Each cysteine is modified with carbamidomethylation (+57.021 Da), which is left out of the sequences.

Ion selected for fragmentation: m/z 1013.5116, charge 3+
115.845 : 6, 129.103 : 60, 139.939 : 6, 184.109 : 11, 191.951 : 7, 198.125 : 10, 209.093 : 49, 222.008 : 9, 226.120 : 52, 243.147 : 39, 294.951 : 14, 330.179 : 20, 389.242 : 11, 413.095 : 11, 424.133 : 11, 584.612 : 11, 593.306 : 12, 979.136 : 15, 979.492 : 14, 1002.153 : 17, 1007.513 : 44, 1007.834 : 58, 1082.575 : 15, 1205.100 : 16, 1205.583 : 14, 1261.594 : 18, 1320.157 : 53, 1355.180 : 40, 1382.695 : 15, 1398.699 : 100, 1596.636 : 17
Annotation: 389.24 y3 +LEK; 1082.58 y18(2+); 1355.18 y23(2+); 1398.70 y24(2+) +S; 243.15 b2 +NK; 330.18 b3 +S; 129.10 y1-18; 226.12 b2-17; 1007.51 precursor-18(3+); 1007.83 precursor-17(3+)
Proposed peptides:
1) NKSATEEDTIRMMITQGNMQLKELEK (60%)
2) another sequence or form (40%)
Measured neutral mass: 3037.513 Da

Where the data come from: Material from Homo sapiens was analysed. Proteolysis: trypsin. Precursor fragmentation: HCD.